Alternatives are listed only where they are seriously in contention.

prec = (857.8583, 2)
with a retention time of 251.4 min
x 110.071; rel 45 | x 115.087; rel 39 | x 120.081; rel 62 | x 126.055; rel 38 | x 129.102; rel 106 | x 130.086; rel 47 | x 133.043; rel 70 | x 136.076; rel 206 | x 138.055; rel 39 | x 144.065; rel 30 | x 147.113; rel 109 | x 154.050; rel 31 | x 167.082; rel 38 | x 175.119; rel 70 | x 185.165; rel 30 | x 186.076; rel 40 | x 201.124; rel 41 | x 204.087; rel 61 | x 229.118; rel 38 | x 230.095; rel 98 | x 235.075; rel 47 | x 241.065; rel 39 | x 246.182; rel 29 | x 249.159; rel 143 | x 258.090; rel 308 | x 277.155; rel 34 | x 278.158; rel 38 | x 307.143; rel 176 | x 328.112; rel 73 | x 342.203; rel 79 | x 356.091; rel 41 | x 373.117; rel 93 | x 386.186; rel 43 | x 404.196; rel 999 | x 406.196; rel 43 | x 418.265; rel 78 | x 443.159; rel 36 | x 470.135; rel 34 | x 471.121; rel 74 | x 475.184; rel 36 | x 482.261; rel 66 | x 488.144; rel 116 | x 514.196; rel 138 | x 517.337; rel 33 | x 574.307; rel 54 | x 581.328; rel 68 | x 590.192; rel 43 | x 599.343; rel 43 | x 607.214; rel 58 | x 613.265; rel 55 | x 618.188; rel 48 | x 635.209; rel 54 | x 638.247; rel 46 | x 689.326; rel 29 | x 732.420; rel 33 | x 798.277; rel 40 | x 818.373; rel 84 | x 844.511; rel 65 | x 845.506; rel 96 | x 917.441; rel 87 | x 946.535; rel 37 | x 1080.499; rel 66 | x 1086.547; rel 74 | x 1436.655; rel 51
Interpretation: C(cam)PDDFYVEDGIPC(cam)K (firm, 99%)
Calculated monoisotopic mass: 1713.7015 Da
Error: +0.3 ppm
Matched intensity: 61%
Cleavages seen: 11 of 13
Source protein: Disintegrin and metalloproteinase domain-containing protein 29 (ADAM29, Q9UKF5)
Location: 475-488
Species: Homo sapiens
Peak identities:
m/z 404.196: y3
m/z 258.090: b2
m/z 136.076: Imm-Y
m/z 307.143: y2
m/z 488.144: b4
m/z 147.113: y1
m/z 129.102: y1-H2O
m/z 230.095: a2
m/z 373.117: b3
m/z 917.441: y8
m/z 818.373: y7
m/z 328.112: PDD internal
m/z 133.043: a1
m/z 1080.499: y9
m/z 120.081: Imm-F
m/z 607.214: a5
m/z 635.209: b5
m/z 574.307: y5
m/z 130.086: y1-NH3
m/z 638.247: PDDFY internal
m/z 386.186: y3-H2O
m/z 201.124: VE-CO internal
m/z 798.277: b6
m/z 229.118: VE internal
m/z 475.184: PDDF internal
m/z 470.135: b4-H2O
m/z 689.326: y6

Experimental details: Biological source: Homo sapiens. Conditions of this sample: material: ejaculated spermatozoa. Digestion enzyme: trypsin. Peptides were fragmented with HCD.